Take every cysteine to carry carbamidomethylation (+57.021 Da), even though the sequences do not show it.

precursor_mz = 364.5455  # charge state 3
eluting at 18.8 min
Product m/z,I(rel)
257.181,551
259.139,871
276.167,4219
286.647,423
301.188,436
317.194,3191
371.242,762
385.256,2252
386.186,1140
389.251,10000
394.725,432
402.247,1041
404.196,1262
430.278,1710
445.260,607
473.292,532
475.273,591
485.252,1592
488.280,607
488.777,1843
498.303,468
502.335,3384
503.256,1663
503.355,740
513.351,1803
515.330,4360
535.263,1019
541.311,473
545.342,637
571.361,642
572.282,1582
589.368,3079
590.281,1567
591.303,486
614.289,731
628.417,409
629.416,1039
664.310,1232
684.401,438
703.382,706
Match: KMGSVSLLTR
Estimated confidence: near certain
Runners-up: none
Modified residues: none | Formula: C46H86N14O14S | Calculated mass: 1090.6169 Da | Precursor mass error: -2.0 ppm | Share of listed intensity explained: 49% | Residues whose order the peaks leave open: K1-S4, T9-R10
Peak labels: y3 (389.25); y2 (276.17); y4 (502.34); y5 (589.37); b5-H2O (485.25); b6-H2O (572.28); b4 (404.20); b4-H2O (386.19); y2-NH3 (259.14); y3-H2O (371.24); b7 (703.38); y5-H2O (571.36); b6-H2O++ (286.65)
Likely interfering peptide: KWGYELAAR, charge 3, m/z 365.20; its peaks: y3 (317.19); y4 (430.28); b4 (535.26); b5 (664.31)

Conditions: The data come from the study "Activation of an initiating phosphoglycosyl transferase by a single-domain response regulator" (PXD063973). The sample derives from Myxococcus xanthus DK 1622. Recorded for this sample: strain: DK1622 background; material: cells. Digestion of the proteins employed trypsin. The measurements used Orbitrap Exploris 480 as the mass spectrometer and HCD for fragmentation.